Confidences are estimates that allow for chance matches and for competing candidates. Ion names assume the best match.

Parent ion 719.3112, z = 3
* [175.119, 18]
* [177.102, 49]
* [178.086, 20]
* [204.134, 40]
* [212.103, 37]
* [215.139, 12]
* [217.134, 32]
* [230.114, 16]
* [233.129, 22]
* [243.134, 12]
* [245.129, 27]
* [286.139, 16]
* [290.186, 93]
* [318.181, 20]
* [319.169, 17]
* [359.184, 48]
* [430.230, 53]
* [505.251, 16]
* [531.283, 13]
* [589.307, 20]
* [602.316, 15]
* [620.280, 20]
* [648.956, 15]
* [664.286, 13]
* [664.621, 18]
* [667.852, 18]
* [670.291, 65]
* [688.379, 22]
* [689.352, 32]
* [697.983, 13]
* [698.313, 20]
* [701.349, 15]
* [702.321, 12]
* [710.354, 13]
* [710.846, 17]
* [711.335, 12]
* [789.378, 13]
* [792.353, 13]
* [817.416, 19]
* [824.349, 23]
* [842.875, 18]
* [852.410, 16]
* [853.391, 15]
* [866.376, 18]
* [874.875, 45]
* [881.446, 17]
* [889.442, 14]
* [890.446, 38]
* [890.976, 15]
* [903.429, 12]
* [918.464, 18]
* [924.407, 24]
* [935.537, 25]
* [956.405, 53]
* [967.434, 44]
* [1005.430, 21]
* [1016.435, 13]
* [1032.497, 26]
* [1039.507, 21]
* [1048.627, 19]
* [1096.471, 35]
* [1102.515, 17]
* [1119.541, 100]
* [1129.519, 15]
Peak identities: 204.134 [y2], 217.134 [a2], 245.129 [b2], 430.230 [y4], 531.283 [y5], 602.316 [y6], 670.291 [y18^3], 689.352 [y7], 697.983 [prec-CH4SO^3], 698.313 [prec-CH4SO^3 M+1], 792.353 [y15-CH4SO^2], 824.349 [y15^2], 842.875 [y16-CH4SO^2], 852.410 [y8], 874.875 [y16^2], 924.407 [y17-CH4SO^2], 956.405 [y17^2], 1102.515 [y11-H2O]
Hits:
- FPYTTQM[Oxidation]EGPNYSATPEGK with a sodium ion in place of a proton (+21.982 Da) (unlocalised) [90%]

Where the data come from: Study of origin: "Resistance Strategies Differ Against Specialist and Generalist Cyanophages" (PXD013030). Sample conditions: organism: Synechococcus; treatment: cyanophage infection. Proteins were digested with trypsin. Fragmentation was carried out by HCD, with Q Exactive as the instrument.